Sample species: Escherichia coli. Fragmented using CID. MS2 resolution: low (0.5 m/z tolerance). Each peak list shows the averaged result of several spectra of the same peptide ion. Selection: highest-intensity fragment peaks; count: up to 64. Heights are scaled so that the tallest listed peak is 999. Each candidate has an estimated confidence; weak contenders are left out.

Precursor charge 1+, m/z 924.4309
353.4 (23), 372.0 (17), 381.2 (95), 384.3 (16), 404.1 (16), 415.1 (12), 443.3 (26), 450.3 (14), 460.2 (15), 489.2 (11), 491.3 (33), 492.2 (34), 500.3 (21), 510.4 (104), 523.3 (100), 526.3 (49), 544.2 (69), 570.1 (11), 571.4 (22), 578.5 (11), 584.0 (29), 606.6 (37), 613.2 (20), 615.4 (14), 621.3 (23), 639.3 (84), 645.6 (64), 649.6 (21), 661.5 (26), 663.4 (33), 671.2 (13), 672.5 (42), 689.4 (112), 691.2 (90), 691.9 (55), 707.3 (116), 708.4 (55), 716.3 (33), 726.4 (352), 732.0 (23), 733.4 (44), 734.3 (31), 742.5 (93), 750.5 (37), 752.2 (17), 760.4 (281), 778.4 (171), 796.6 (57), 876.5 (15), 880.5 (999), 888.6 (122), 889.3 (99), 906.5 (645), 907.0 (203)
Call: TPSEEYAK [0.99]
Mods: none
Elemental formula: C40H61N9O16
Explained intensity: 42%
Bond coverage: 6 of 7
Protein match: Glutamate--cysteine ligase (gshA, P0A6W9)
Protein positions: 269-276
Taxon: Escherichia coli
Residues the ladder does not order: T1-P2
Annotated peaks: 381.2: y3, 510.4: y4, 639.3: y5, 689.4: b6-H2O, 707.3: b6, 708.4: b6 iso1, 726.4: y6, 760.4: b7-H2O, 778.4: b7, 906.5: precursor-H2O